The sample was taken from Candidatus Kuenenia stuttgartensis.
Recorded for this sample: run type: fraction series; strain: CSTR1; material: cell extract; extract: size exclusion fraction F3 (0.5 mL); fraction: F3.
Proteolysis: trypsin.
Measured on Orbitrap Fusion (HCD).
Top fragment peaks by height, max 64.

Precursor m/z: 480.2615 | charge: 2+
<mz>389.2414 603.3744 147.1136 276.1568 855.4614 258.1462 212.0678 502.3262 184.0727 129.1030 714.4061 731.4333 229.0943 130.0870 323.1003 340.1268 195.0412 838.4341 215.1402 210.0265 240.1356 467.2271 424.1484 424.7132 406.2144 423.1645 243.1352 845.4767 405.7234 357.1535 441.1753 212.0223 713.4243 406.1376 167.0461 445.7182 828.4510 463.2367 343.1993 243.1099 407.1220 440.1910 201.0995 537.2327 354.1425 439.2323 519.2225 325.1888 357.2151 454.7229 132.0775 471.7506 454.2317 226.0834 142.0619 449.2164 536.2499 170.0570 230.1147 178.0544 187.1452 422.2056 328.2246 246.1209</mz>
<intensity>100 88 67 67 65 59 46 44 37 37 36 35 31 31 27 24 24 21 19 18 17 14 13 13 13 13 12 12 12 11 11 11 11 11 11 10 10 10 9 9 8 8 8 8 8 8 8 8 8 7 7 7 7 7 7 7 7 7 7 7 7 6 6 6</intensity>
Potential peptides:
1) NNQTIIEK (near certain, 99%)
Calculated mass: 958.5084 Da
Cleavages seen: 7 of 7
Protein match: Similar to ResB-like c-type cytochrome synthesis protein (resB, Q1PZJ2)
Location: 544-551
Observed mass: 958.508 Da
Assigned peaks:
y1 +K	147.1136
y2 +E	276.1568
y3 +I	389.2414
y4 +I	502.3262
y5 +T	603.3744
y6 +Q	731.4333
y7 +N	845.4767
b2 +NN	229.0943
b3 +Q	357.1535
y1-H2O	129.1030
y1-NH3	130.0870
y2-H2O	258.1462
y6-H2O	713.4243
y6-NH3	714.4061
y6-H2O²⁺	357.2151
y7-NH3	828.4510
b2-NH3	212.0678
b3-NH3	340.1268
b4-H2O	440.1910
b4-NH3	441.1753
a2	201.0995
prec-NH3²⁺	471.7506
internal TI-CO	187.1452
internal TI	215.1402
internal QT	230.1147
internal NQ	243.1099
internal IE	243.1352
internal QTI-H2O	325.1888
internal TII	328.2246
internal QTI	343.1993